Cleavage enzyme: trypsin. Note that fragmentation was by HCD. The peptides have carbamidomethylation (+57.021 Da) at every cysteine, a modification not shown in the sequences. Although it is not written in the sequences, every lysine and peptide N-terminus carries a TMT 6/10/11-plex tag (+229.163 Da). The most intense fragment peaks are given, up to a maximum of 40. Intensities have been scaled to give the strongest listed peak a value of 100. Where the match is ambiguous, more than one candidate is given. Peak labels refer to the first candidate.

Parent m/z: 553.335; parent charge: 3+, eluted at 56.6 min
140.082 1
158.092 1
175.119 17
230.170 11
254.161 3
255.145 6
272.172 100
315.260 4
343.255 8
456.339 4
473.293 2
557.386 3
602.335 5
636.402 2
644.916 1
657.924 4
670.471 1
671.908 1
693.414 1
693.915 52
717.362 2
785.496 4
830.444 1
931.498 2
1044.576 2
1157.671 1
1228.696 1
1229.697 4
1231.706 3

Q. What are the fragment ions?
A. 175.119 is y1+ +R; 272.172 is y2+ +P; 343.255 is b1+ +L; 456.339 is b2+ +L; 557.386 is b3+ +T; 670.471 is b4+ +L; 785.496 is b5+ +D; 636.402 is b7++ +EK; 693.915 is b8++ +D; 158.092 is y1-NH3+; 254.161 is y2-H2O+; 255.145 is y2-NH3+; 315.260 is a1+; 473.293 is internal-KD; 602.335 is internal-DEK; 717.362 is internal-DEKD; 230.170 is cleaved tag

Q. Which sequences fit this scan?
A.
1. LLTLDEKDPR [almost certain, 99%]

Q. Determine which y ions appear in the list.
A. y1 and y2.